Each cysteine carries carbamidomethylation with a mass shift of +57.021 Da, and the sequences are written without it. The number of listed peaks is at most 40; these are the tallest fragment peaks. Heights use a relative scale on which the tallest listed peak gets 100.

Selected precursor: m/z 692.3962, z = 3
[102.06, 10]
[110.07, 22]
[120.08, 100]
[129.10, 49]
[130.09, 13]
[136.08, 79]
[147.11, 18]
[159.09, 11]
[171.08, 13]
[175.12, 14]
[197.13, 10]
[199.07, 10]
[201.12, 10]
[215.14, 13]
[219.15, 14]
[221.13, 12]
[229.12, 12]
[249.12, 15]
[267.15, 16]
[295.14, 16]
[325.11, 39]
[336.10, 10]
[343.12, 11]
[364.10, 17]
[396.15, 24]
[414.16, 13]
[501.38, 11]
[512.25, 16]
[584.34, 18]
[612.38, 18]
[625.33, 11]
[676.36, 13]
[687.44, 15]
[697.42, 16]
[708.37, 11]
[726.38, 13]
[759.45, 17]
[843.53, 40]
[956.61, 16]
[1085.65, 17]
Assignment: QSGSAVITFVEIGVADKILK
Confidence in the match: 0.90
Runners-up: none in contention
Modified residues: none
Molecular formula: C94H159N23O29
Calculated monoisotopic mass: 2074.1674 Da
Error: -0.3 ppm
Share of listed intensity explained: 45%
Cleavages seen: 6 of 19
Protein's organism: Homo sapiens
Neutral mass: 2074.167 Da
Stretches of unproven order: Q1-V10, G13-V14, A15-D16, K17-L19
Labelled peaks:
* 120.08 = imm F
* 129.10 = y1-H2O
* 843.53 = y8
* 147.11 = y1
* 1085.65 = y10
* 956.61 = y9
* 512.25 = b6-H2O
* 687.44 = y6
* 726.38 = b8-H2O
* 414.16 = b5-NH3
* 130.09 = y1-NH3
* 501.38 = y4
* 343.12 = b4-NH3
* 625.33 = b7-H2O
* 199.07 = b2-NH3
* 102.06 = imm E

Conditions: The material is from Homo sapiens. Experimental condition: material: peripheral blood mononuclear cells; treatment: inflammatory stimulation; extract: nuclear proteins; method: Q Exactive LC-MS/MS. Digest: trypsin. Peptides were fragmented with HCD.